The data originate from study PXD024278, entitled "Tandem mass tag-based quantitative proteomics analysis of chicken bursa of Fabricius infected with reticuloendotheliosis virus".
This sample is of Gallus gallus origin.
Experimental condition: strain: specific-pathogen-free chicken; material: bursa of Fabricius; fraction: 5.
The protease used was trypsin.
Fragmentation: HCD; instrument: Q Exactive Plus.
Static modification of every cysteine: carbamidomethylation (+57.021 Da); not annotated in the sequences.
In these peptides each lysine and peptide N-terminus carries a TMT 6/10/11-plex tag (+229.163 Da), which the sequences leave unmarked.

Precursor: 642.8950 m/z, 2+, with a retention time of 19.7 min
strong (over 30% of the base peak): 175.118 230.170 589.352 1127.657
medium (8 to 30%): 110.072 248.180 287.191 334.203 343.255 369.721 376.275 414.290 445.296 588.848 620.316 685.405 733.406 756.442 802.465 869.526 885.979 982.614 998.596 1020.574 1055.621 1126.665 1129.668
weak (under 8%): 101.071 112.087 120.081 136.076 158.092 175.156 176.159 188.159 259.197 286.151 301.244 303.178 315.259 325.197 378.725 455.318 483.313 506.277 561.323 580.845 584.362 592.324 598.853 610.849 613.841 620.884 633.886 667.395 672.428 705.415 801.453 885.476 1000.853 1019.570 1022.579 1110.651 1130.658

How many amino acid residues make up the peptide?
The peptide has 10 residues.

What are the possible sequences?
GPVTTAIIQR - 0.99

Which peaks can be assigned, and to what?
y_1 (175.118) | y_2 (303.178) | y_7 (802.465) | y_9 (998.596) | b_1 (287.191) | b_3 (483.313) | b_4 (584.362) | b_5 (685.405) | b_6 (756.442) | b_7 (869.526) | b_8 (982.614) | b_9 (1110.651) | y_1-NH3 (158.092) | y_2-NH3 (286.151) | b_5-H2O (667.395) | a_1 (259.197) | a_3 (455.318) | p-H2O^2 (633.886) | imm(Q) (101.071) | imm(R-NH3) (112.087) | tag ion (230.170)

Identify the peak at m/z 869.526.
m/z 869.526 is labelled b_7, which refers to the first 7 residues (GPVTTAI), charge 1+.